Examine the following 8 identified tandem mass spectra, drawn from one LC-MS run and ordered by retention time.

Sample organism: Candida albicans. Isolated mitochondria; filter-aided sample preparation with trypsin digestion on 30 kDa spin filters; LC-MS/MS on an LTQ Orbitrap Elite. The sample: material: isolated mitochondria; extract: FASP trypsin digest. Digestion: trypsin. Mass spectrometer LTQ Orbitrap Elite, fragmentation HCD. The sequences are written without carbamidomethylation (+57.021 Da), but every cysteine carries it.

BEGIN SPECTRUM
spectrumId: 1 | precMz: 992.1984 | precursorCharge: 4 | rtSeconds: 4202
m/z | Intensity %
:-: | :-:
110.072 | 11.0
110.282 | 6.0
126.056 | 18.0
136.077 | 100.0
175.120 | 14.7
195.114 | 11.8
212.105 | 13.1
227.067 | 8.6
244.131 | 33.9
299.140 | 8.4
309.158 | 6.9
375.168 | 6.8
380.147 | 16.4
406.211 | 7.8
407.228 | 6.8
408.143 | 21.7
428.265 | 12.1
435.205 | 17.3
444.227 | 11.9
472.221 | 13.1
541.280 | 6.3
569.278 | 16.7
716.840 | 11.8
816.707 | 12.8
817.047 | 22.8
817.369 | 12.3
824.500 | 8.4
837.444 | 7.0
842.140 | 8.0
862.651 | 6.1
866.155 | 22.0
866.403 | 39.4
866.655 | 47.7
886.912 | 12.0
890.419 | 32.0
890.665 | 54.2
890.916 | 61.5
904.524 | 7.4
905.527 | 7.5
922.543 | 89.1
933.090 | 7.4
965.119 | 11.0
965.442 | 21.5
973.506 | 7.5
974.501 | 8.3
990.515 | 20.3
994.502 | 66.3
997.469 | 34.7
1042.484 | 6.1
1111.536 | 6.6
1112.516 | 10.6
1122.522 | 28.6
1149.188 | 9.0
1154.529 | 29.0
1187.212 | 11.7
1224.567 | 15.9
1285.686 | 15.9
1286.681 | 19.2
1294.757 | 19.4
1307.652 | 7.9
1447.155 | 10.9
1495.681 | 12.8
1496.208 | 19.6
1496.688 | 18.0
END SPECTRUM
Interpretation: (ac)-SDYPPPNYPPPNHPQYQQQQDETYHVRPDMER
Reliability: 90%
Molecular formula: C174H245N49O57S; Monoisotopic mass: 3964.7500 Da; Error: +3.7 ppm; Species: Candida albicans; Order taken from the database: S1-Y3, P5-Y8, P10-H13, P14-D21, E22-D29, M30-E31
Peak assignments:
y1+ 175.120
y3+ 435.205
y11++ 716.840
y19++ 1224.567
y19+++ 816.707
y23++ 1447.155
y23+++ 965.119
y24++ 1495.681
y24+++ 997.469
y28+++ 1154.529
y29++++ 890.419
b3+ 408.143
b2-H2O+ 227.067
a3+ 380.147
int(PPN) 309.158
int(PNY) 375.168
int(PPPN) 406.211
int(PPNY) 472.221
int(PPPNY) 569.278
immonium H 110.072
immonium Y 136.077
y19+++ isotope 817.047
y29++++ isotope 890.665
y29++++ 2nd isotope 890.916

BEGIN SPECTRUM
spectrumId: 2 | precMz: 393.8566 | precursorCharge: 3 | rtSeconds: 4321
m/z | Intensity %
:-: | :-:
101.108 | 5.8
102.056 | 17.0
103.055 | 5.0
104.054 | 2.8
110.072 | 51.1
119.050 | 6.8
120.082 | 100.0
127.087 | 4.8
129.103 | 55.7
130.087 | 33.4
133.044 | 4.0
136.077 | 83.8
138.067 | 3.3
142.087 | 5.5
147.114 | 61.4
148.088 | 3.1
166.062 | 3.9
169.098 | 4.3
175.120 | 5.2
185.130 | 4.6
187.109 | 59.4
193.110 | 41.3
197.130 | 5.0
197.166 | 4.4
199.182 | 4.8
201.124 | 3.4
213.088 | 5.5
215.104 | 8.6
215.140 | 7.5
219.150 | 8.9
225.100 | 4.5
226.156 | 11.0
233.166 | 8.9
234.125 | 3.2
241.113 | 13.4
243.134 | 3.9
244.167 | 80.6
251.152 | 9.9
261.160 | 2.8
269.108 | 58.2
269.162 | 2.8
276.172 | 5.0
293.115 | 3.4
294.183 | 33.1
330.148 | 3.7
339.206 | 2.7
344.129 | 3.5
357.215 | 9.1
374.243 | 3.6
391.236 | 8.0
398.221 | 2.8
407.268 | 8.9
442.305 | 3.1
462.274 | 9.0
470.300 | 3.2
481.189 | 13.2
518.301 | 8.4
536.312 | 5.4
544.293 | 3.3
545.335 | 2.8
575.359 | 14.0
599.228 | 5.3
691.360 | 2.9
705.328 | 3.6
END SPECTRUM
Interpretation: HMPDYELFK
Reliability: 99%
Molecular formula: C55H78N12O15S; Monoisotopic mass: 1178.5430 Da; Error: +4.2 ppm; Species: Candida albicans; Order taken from the database: H1-M2, P3-D4
Peak assignments:
y1+ 147.114
y2+ 294.183
y3+ 407.268
y4+ 536.312
b2+ 269.108
b4+ 481.189
y1-H2O+ 129.103
y1-NH3+ 130.087
y2-H2O+ 276.172
y4-H2O+ 518.301
a2+ 241.113
int(PD) 213.088
int(EL-CO) 215.140
int(LF-CO) 233.166
int(EL) 243.134
int(LF) 261.160
int(YE) 293.115
int(MPD) 344.129
immonium K 101.108
immonium E 102.056
immonium M 104.054
immonium H 110.072
immonium F 120.082
immonium Y 136.077

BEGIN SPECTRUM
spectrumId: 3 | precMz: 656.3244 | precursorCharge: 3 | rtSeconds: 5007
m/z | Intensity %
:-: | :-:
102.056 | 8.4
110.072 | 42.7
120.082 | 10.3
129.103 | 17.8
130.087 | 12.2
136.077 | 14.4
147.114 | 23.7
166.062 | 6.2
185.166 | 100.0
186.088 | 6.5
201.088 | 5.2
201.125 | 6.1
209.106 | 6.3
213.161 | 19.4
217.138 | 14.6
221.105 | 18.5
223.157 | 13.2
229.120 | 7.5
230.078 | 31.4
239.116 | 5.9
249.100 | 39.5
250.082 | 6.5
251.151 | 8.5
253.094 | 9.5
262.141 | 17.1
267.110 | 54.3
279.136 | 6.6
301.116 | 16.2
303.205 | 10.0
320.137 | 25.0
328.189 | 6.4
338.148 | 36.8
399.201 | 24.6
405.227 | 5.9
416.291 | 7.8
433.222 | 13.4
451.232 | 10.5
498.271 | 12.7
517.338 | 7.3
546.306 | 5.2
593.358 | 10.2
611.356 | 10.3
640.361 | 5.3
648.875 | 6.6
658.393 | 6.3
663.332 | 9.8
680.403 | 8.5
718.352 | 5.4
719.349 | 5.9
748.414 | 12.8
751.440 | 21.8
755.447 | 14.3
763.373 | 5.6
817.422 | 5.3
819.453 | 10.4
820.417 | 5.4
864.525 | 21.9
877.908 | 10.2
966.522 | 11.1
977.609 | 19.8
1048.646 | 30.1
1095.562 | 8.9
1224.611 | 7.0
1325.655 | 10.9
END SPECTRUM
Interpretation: VIDNAETEEFAHLVHDK
Reliability: 99%
Molecular formula: C86H131N23O30; Monoisotopic mass: 1965.9432 Da; Error: +4.1 ppm; Species: Candida albicans; Order taken from the database: V1-I2, A5-E6
Peak assignments:
y1+ 147.114
y2+ 262.141
y3+ 399.201
y4+ 498.271
y5+ 611.356
y6+ 748.414
y7+ 819.453
y8+ 966.522
y9+ 1095.562
y10+ 1224.611
y11+ 1325.655
y11++ 663.332
y13++ 763.373
y15++ 877.908
b2+ 213.161
b3+ 328.189
y1-H2O+ 129.103
y1-NH3+ 130.087
a2+ 185.166
int(DNA) 301.116
immonium E 102.056
immonium H 110.072
immonium F 120.082

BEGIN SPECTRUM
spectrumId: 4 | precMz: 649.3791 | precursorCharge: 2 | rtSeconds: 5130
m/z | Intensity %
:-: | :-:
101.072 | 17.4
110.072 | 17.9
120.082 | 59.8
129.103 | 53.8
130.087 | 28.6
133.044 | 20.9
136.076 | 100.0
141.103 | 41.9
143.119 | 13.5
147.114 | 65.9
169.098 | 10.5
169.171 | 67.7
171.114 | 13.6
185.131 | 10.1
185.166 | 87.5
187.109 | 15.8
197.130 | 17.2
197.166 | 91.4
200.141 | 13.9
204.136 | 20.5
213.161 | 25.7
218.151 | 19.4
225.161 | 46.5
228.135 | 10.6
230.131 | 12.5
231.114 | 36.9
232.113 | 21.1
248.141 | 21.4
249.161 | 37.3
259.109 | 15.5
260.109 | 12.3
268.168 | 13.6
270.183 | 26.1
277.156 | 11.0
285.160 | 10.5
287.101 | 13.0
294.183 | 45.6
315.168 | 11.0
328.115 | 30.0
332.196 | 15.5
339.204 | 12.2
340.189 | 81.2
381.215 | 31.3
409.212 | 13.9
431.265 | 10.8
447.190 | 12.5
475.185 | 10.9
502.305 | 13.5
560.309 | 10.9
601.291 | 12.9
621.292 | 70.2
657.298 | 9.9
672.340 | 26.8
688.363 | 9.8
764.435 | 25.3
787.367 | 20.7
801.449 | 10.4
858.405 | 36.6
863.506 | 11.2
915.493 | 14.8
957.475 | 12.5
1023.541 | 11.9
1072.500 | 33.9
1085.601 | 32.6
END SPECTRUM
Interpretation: VIGLNLQQVEGK
Reliability: 99%
Molecular formula: C57H100N16O18; Monoisotopic mass: 1296.7402 Da; Error: +2.7 ppm; Species: Candida albicans; Order taken from the database: V1-I2, Q8-E10
Peak assignments:
y1+ 147.114
y2+ 204.136
y5+ 560.309
y6+ 688.363
y7+ 801.449
y8+ 915.493
y10+ 1085.601
b2+ 213.161
b3+ 270.183
y1-H2O+ 129.103
y1-NH3+ 130.087
y2-NH3+ 187.109
y3-H2O+ 315.168
a2+ 185.166
int(GLN) 285.160
immonium Q 101.072
Probably co-isolated: LYCVYVAVGQK/2 at m/z 650.35, with b2+ 277.156, y3+ 332.196, y4+ 431.265, y5+ 502.305, y7+ 764.435, y8+ 863.506, y9+ 1023.541

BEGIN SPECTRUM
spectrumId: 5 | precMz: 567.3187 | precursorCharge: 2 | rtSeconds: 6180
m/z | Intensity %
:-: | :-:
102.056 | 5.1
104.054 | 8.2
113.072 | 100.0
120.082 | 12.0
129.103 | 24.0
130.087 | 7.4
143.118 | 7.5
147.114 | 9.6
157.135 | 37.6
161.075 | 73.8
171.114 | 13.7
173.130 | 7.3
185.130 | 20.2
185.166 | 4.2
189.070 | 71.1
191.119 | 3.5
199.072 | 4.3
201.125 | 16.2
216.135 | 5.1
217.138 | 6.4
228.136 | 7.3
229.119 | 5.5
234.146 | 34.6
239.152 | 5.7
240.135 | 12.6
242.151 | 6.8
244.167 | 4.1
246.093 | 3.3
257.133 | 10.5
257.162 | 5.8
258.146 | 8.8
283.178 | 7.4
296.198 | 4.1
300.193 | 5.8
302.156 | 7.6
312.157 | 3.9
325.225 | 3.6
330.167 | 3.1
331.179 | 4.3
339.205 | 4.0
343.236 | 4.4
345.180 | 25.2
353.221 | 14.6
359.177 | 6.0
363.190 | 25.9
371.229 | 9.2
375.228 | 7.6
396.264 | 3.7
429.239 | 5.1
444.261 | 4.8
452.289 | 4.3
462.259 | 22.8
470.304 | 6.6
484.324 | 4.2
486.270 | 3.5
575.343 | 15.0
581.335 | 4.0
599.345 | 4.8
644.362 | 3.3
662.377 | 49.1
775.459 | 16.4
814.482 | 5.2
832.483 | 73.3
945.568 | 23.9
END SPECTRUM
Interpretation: GMLGLSLVESK
Reliability: 99%
Molecular formula: C49H88N12O16S; Monoisotopic mass: 1132.6162 Da; Error: +5.9 ppm; Species: Candida albicans; Order taken from the database: G1-M2
Peak assignments:
y1+ 147.114
y2+ 234.146
y3+ 363.190
y4+ 462.259
y5+ 575.343
y6+ 662.377
y7+ 775.459
y8+ 832.483
y9+ 945.568
b2+ 189.070
b3+ 302.156
b4+ 359.177
y1-H2O+ 129.103
y1-NH3+ 130.087
y2-H2O+ 216.135
y3-H2O+ 345.180
y6-H2O+ 644.362
a2+ 161.075
a4+ 331.179
int(LG-CO) 143.118
int(LG) 171.114
int(LS-CO) 173.130
int(LS) 201.125
int(VE) 229.119
int(GLS-H2O) 240.135
int(GLS) 258.146
int(SLV) 300.193
int(LGLS) 371.229
int(SLVE) 429.239
immonium E 102.056
immonium M 104.054

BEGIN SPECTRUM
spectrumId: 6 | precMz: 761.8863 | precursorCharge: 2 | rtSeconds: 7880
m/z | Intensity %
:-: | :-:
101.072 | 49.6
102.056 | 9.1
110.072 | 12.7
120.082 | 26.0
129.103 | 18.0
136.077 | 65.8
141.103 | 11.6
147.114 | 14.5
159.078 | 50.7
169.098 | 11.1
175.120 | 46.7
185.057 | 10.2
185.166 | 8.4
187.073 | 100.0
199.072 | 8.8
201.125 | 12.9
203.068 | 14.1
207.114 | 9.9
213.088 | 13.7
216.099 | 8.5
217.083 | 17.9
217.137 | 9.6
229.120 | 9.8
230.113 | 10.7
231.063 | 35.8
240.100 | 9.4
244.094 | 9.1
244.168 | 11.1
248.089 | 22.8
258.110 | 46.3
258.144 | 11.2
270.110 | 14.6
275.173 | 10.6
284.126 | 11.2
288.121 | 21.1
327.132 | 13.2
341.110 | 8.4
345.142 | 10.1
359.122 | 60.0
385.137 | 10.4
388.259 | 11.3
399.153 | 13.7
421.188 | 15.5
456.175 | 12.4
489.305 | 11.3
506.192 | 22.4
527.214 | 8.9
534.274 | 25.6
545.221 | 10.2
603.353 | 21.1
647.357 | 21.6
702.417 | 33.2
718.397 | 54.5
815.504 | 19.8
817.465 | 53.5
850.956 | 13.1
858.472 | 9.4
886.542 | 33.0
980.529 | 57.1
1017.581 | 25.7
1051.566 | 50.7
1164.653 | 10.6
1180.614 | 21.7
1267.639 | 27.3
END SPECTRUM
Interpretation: DDQFMAIVNTLQK
Reliability: 99%
Molecular formula: C66H107N17O22S; Monoisotopic mass: 1521.7497 Da; Error: +5.5 ppm; Species: Candida albicans; Order taken from the database: none
Peak assignments:
y1+ 147.114
y2+ 275.173
y3+ 388.259
y4+ 489.305
y5+ 603.353
y6+ 702.417
y7+ 815.504
y8+ 886.542
y9+ 1017.581
y10+ 1164.653
b2+ 231.063
b3+ 359.122
b4+ 506.192
y1-H2O+ 129.103
y2-NH3+ 258.144
b3-H2O+ 341.110
a2+ 203.068
immonium Q 101.072
immonium F 120.082
Probably co-isolated: DAASEAYVAILMDR/2 at m/z 762.88, with y1+ 175.120, b2+ 187.073, b3+ 258.110, b4+ 345.142, y3+ 421.188, y4+ 534.274, b6+ 545.221, y5+ 647.357, y6+ 718.397, y7+ 817.465, y8+ 980.529, y9+ 1051.566, y10+ 1180.614, y11+ 1267.639

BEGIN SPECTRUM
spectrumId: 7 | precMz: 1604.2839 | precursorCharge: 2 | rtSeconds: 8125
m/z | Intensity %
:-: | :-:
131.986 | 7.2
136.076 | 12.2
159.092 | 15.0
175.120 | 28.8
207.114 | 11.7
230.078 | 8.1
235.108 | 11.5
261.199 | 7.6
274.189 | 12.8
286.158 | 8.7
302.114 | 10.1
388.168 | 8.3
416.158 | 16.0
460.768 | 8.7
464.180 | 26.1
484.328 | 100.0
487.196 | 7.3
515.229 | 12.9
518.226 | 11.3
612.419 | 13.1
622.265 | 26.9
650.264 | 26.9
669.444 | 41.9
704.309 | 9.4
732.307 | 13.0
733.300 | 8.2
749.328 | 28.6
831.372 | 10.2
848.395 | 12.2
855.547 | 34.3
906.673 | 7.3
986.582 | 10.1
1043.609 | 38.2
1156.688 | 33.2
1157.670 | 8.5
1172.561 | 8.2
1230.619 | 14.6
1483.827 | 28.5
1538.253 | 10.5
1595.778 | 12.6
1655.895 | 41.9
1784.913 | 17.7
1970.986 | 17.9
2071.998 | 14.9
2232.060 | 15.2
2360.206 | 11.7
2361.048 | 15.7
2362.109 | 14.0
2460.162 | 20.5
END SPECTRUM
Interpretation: AYNDWVVQCTWEGDNNVLGMSVGKPIVR
Reliability: 99%
Molecular formula: C141H215N39O43S2; Monoisotopic mass: 3206.5277 Da; Error: +7.9 ppm; Species: Candida albicans; Order taken from the database: A1-Y2, N3-D4, Q8-T10, G13-D14, N15-V17, S21-V22, P25-I26
Peak assignments:
y1+ 175.120
y2+ 274.189
y4+ 484.328
y5+ 612.419
y6+ 669.444
y8+ 855.547
y9+ 986.582
y10+ 1043.609
y11+ 1156.688
y14+ 1483.827
y16+ 1655.895
y17+ 1784.913
y18+ 1970.986
b2+ 235.108
b4+ 464.180
b5+ 650.264
b6+ 749.328
b7+ 848.395
b6-NH3+ 732.307
b7-NH3+ 831.372
a2+ 207.114
a5+ 622.265
prec-NH3++ 1595.778
int(ND) 230.078
int(WV) 286.158
int(DW) 302.114
int(VQC) 388.168
int(NDW) 416.158
int(NDWV) 515.229
immonium Y 136.076
immonium W 159.092

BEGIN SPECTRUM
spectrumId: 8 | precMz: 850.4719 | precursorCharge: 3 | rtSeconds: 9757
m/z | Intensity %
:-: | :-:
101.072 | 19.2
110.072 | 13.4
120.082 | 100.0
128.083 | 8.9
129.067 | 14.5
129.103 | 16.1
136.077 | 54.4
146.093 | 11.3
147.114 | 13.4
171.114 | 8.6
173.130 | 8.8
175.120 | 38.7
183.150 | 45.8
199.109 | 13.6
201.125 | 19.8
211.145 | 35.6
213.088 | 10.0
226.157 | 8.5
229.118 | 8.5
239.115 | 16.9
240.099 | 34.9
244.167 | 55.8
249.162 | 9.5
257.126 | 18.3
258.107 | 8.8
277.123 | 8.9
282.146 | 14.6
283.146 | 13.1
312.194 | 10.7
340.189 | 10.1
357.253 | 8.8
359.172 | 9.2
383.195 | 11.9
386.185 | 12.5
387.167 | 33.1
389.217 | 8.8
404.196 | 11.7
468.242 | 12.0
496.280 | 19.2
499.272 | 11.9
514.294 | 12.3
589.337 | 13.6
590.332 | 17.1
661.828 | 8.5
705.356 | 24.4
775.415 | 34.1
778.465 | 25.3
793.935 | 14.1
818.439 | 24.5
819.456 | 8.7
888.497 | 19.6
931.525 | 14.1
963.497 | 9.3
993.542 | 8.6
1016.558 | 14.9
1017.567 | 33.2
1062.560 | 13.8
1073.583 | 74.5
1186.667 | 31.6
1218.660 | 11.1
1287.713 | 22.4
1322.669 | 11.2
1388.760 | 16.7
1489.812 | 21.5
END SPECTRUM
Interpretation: QQFLPIEQVFEEHNVLIQLPK
Reliability: 90%
Molecular formula: C119H185N29O33; Monoisotopic mass: 2548.3690 Da; Error: +9.8 ppm; Species: Candida albicans; Order taken from the database: L4-Q18
Peak assignments:
y1+ 147.114
y2+ 244.167
y3+ 357.253
b2+ 257.126
b3+ 404.196
y1-H2O+ 129.103
y2-H2O+ 226.157
b2-H2O+ 239.115
b2-NH3+ 240.099
b3-H2O+ 386.185
b3-NH3+ 387.167
b4-H2O+ 499.272
a1+ 101.072
int(PIE) 340.189
int(QFL) 389.217
immonium H 110.072
immonium F 120.082